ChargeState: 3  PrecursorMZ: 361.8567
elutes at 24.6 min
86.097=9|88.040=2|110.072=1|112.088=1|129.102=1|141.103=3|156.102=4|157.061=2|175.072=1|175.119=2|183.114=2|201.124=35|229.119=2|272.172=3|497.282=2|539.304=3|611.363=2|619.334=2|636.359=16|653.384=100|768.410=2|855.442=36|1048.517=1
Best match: DISDPQRPR
Confidence: confident
Modifications: none; Mass error: +1.3 ppm; Matched intensity: 91%; Cleavages seen: 5 of 8; From protein: Methanethiol oxidase (SELENBP1, Q13228); Protein positions: 336-344; Order taken from the database: D1-I2, P5-R7
Assigned peaks:
86.097 → Imm-L/I
88.040 → a1
112.088 → Imm-R-NH3
175.119 → y1
201.124 → a2
229.119 → b2
272.172 → y2
539.304 → y4-NH3
636.359 → y5-NH3
653.384 → y5
768.410 → y6
855.442 → y7

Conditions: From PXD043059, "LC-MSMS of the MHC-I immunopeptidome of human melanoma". Taxonomy: Homo sapiens. Experimental condition: extract: MHC class I immunoprecipitated peptides. Enzyme field: none; sample not digested. The mass spectrometer was orbitrap.